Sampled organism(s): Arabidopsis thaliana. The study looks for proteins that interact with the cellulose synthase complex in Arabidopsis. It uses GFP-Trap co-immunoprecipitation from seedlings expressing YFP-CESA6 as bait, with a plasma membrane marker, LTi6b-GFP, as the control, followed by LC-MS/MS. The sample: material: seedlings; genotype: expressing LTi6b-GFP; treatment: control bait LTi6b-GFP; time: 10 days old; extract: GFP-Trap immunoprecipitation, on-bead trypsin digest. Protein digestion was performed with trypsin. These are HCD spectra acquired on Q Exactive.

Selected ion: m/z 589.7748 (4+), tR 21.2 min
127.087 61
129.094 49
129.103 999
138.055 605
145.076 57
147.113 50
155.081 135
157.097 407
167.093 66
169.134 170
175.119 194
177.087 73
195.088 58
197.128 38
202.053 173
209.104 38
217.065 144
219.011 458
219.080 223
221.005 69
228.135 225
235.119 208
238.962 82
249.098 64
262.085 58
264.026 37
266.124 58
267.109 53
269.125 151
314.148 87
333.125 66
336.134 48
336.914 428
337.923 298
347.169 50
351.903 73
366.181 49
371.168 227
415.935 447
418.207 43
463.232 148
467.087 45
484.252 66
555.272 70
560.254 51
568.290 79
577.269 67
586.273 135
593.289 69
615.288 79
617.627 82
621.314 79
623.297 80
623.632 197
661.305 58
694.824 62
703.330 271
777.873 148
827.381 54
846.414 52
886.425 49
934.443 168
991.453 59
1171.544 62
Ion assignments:
ion	m/z
y2	177.087
y3	314.148
y4	371.168
y5	484.252
y6	621.314
y8	886.425
y12	1171.544
y14 2+	703.330
y18 2+	934.443
y18 3+	623.297
y19 2+	991.453
y19 3+	661.305
b2	157.097
b3	228.135
b6	586.273
b11 2+	593.289
y7-H2O 2+	366.181
y12-H2O 2+	577.269
y14-NH3 2+	694.824
y16-H2O 2+	827.381
a2	129.103
int(GHA)	266.124
int(AM[Oxidation]N)	333.125
int(PVEH)	463.232
Rank 1: GVAM[Oxidation]NPVEHPHGGGNHQHIGHAS
Certainty: 0.99
Alternatives: none close
Formula: C98H146N36O31S
Calculated monoisotopic mass: 2355.0675 Da
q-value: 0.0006
Observed mass: 2355.070 Da
Order taken from the database: G1-V2, V7-H9, P10-H11, G12-N15, H16-Q17, A22-S23